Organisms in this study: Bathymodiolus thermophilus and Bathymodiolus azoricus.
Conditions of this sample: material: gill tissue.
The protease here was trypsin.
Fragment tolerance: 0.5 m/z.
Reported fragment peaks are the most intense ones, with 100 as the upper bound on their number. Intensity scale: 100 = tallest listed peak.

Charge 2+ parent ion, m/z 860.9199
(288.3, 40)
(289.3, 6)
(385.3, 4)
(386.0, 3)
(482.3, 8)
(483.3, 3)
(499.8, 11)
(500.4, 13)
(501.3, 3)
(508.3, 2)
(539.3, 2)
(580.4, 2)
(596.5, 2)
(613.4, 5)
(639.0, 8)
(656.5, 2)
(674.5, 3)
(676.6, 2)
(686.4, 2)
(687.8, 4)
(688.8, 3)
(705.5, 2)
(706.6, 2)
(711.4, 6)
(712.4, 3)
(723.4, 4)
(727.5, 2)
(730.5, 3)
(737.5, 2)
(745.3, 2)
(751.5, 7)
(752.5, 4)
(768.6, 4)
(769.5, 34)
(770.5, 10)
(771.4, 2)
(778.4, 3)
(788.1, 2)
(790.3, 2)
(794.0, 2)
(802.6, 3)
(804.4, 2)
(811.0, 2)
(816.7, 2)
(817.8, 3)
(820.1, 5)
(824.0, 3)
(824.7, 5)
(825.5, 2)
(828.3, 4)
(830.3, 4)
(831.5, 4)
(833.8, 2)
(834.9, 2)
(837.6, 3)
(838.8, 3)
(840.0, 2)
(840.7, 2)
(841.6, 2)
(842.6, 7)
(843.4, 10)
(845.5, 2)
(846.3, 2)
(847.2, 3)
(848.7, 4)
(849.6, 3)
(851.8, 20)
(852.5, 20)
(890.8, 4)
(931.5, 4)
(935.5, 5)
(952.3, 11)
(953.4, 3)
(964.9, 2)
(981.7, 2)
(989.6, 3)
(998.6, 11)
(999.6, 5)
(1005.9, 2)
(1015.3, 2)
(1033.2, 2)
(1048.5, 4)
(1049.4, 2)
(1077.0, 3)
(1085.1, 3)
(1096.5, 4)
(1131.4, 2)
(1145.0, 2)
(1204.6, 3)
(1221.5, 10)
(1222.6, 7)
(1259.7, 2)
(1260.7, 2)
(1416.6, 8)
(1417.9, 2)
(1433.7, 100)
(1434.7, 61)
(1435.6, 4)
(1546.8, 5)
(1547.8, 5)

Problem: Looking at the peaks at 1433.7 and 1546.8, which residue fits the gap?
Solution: The gap is 113.1, which matches leucine or isoleucine (L/I), residue mass 113.1.

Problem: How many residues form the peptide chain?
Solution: 14 residues in total.

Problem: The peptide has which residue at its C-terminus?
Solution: That is arginine (R).

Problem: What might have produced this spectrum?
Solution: ALMEYDNDLRPDLR
Confidence: 0.99

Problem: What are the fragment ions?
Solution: 1433.7 = b12, 1434.7 = b12 isotope, 288.3 = y2, 769.5 = y6, 851.8 = parent-H2O++, 500.4 = y4, 952.3 = b8, 499.8 = y8++, 998.6 = y8, 1221.5 = b10, 770.5 = y6 isotope, 482.3 = y4-H2O, 1416.6 = b12-NH3, 1222.6 = b10 isotope, 751.5 = y6-H2O, 1547.8 = b13 isotope, 1546.8 = b13, 999.6 = y8 isotope, 723.4 = b6, 385.3 = y3-H2O, 1048.5 = b9-NH3, 953.4 = b8 isotope, 1204.6 = b10-NH3, 501.3 = y4 isotope, 580.4 = a5, 656.5 = y5, 1049.4 = b9-NH3 isotope, 1259.7 = y10-NH3, 1260.7 = y10-NH3 isotope

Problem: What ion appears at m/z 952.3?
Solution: Ion b8 is the peak at m/z 952.3: the first 8 residues (ALMEYDND), charge 1+.

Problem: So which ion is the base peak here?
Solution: You are looking at b12 at m/z 1433.7, which corresponds to the first 12 residues (ALMEYDNDLRPD), charge 1+.

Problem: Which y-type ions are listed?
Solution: y2, y4, y5, y6 and y8.

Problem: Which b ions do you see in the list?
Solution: b6, b8, b10, b12 and b13.